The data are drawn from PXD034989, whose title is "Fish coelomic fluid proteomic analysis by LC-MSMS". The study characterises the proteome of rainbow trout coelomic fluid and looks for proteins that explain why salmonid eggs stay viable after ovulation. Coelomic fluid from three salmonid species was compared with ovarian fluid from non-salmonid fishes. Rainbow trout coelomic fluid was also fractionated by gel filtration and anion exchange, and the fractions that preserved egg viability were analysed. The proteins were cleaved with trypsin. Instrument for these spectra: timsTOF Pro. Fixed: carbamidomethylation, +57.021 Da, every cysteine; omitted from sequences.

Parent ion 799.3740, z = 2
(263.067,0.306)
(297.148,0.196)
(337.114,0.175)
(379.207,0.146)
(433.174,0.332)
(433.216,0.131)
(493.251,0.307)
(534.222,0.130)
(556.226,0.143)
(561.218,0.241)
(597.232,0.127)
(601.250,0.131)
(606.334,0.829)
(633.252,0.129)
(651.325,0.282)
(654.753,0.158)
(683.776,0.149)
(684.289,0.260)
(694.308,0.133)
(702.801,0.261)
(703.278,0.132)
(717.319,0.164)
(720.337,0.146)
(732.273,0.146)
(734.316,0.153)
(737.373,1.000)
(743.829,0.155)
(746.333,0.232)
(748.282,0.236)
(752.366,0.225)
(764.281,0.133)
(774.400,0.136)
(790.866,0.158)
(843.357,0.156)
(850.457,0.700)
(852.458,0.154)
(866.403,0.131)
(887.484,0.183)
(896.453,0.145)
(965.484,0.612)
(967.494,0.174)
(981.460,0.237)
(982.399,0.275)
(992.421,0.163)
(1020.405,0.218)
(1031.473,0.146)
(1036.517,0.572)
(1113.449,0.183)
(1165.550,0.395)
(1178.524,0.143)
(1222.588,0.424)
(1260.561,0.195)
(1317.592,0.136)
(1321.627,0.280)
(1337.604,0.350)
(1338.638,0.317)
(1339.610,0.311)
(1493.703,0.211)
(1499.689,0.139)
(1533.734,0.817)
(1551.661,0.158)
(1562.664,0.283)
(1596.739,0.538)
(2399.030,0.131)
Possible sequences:
#1 LM[Oxidation]DGEADIMINFGR (prob. 0.85)
#2 IM[Oxidation]DGEADIMINFGR (prob. 0.15)
The sequence fits with Ile and with Leu.
Elemental formula: C67H108N18O23S2 | Measured neutral mass: 1596.733 Da | Order taken from the database: L1-M2, F12-R14
Ions assigned (best match):
y6	737.373
y5	606.334
y7	850.457
y8	965.484
y9	1036.517
y11	1222.588
y12	1337.604
b4	433.174
y4	493.251
M[Oxidation]D internal	263.067
b7	748.282
b8-H2O	843.357
y13-NH3++	734.316
y3	379.207
b6	633.252